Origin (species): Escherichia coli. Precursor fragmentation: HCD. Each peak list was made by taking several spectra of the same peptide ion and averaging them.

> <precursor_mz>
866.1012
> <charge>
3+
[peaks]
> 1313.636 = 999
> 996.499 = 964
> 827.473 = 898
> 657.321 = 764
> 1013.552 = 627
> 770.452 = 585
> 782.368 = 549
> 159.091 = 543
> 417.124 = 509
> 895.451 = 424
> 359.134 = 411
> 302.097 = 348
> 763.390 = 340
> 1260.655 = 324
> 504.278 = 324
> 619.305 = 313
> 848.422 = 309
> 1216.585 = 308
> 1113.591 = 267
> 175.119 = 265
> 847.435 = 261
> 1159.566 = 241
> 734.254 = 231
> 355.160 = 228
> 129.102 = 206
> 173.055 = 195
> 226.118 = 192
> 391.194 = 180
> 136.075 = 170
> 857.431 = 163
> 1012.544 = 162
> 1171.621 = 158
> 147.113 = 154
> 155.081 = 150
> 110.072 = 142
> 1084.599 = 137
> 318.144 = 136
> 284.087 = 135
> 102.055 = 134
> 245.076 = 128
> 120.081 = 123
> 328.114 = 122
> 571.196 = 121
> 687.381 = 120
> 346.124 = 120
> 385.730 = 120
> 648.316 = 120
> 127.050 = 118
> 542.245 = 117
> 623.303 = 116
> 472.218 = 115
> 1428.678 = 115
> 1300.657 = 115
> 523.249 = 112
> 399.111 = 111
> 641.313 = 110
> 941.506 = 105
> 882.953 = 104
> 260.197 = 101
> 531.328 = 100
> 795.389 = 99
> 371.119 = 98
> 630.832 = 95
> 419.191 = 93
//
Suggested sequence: EDTITVTAAPAPQ(+0.98)ESAWGPAATIAAR (good)
Molecular formula: C113H178N30O40
Theoretical neutral mass: 2595.2817 Da
Matched intensity: 28%
Protein: Ferrichrome outer membrane transporter/phage receptor (fhuA, P06971)
Protein positions: 39-64
Protein's organism: Escherichia coli
Ions assigned: 102.055 -> a1 | 159.091 -> immonium W | 175.119 -> y1 | 226.118 -> GPA internal | 245.076 -> b2 | 328.114 -> b3-H2O | 346.124 -> b3 | 385.730 -> y8^2 | 531.328 -> y5 | 542.245 -> b5-H2O | 641.313 -> b6-H2O | 770.452 -> y8 | 827.473 -> y9 | 1013.552 -> y10 | 1084.599 -> y11 | 1171.621 -> y12 | 1300.657 -> y13